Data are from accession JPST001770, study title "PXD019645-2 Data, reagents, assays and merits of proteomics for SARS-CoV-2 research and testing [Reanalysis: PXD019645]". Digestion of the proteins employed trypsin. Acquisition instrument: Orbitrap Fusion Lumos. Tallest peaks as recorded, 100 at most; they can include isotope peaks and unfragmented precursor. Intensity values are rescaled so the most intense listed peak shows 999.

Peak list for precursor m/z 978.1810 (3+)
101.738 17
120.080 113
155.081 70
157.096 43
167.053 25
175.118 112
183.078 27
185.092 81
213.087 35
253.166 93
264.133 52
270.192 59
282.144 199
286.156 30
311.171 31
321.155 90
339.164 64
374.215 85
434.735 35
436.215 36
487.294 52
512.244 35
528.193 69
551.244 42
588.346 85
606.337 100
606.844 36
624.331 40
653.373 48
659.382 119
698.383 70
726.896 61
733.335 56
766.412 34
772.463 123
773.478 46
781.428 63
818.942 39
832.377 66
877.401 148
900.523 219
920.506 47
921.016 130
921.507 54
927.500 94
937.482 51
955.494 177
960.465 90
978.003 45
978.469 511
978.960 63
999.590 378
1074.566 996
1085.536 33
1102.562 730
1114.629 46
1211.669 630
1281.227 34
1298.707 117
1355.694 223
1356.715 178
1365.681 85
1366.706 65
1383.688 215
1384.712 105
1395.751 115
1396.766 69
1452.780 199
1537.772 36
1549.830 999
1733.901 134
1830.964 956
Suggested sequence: LRPQSAQSSFPPSPGPSPDVQLATLAQR, probability 99%
Modifications: none
Chemical formula: C128H206N38O41
Theoretical neutral mass: 2931.5203 Da
Mass error: +0.3 ppm
Share of listed intensity explained: 80%
Bonds covered: 22 of 27
Order taken from the database: L1-R2, P3-A6, A26-Q27
Assigned peaks: 175.118 [y1+] | 374.215 [y3+] | 487.294 [y4+] | 588.346 [y5+] | 659.382 [y6+] | 772.463 [y7+] | 900.523 [y8+] | 999.590 [y9+] | 1114.629 [y10+] | 1211.669 [y11+] | 606.337 [y11++] | 1298.707 [y12+] | 1395.751 [y13+] | 698.383 [y13++] | 1452.780 [y14+] | 726.896 [y14++] | 1549.830 [y15+] | 818.942 [y16++] | 1733.901 [y17+] | 1830.964 [y18+] | 270.192 [b2+] | 653.373 [b6+] | 781.428 [b7+] | 434.735 [b8++] | 955.494 [b9+] | 1102.562 [b10+] | 1383.688 [b13+] | 1537.772 [b15+] | 286.156 [y2-NH3+] | 766.412 [y15-H2O++] | 253.166 [b2-NH3+] | 937.482 [b9-H2O+] | 1085.536 [b10-NH3+] | 1365.681 [b13-H2O+] | 927.500 [a9+] | 1074.566 [a10+] | 155.081 [internal PG] | 157.096 [internal PS-CO] | 185.092 [internal PS] | 213.087 [internal PD] | 264.133 [internal PPS-H2O] | 282.144 [internal PPS] | 339.164 [internal PSPG] | 436.215 [internal PPSPG] | 512.244 [internal PQSAQ] | 551.244 [internal PGPSPD] | 624.331 [internal PDVQLA] | 120.080 [Imm-F] | 606.844 [y11++ 13C] | 1396.766 [y13+ 13C]